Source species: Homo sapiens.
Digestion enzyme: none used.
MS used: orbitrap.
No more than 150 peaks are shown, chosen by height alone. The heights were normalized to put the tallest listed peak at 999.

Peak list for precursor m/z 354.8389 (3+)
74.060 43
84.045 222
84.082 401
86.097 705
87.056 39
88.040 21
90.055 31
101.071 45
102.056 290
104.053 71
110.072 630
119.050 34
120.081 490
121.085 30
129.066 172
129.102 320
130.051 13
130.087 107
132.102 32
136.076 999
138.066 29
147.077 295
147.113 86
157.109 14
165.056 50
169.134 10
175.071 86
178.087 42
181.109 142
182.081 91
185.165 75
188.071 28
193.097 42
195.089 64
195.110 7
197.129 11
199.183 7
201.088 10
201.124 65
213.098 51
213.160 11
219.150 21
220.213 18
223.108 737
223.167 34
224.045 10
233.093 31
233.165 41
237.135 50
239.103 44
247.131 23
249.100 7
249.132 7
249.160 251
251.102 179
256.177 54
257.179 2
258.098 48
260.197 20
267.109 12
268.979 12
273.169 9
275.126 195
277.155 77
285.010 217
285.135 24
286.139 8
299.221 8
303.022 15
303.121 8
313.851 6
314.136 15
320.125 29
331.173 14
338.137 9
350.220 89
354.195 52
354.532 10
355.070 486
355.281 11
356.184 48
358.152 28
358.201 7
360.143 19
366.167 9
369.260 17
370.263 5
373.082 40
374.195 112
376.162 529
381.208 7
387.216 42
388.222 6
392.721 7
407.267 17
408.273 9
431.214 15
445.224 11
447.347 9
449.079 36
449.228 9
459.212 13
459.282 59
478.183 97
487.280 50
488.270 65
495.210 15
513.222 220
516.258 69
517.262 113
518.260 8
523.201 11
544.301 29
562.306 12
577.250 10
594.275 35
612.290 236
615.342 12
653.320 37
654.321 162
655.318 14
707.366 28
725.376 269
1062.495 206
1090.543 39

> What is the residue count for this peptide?
Length: 9 residues.

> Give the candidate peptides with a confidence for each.
SSYLVHHGY
Assignment confidence: almost certain, 99%

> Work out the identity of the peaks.
182.081 -> y1, 239.103 -> y2, 376.162 -> y3, 513.222 -> y4, 612.290 -> y5, 725.376 -> y6, 175.071 -> b2, 338.137 -> b3, 358.152 -> y3-H2O, 495.210 -> y4-H2O, 320.125 -> b3-H2O, 147.077 -> a2, 1062.495 -> precursor, 350.220 -> LVH internal, 374.195 -> VHH internal, 431.214 -> VHHG internal, 487.280 -> LVHH internal, 86.097 -> imm(L/I), 110.072 -> imm(H), 136.076 -> imm(Y)

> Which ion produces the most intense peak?
The signal at m/z 136.076 is annotated imm(Y): the immonium ion of tyrosine.

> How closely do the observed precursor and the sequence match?
Referenced to the computed m/z of 354.8383, the error is +1.7 ppm.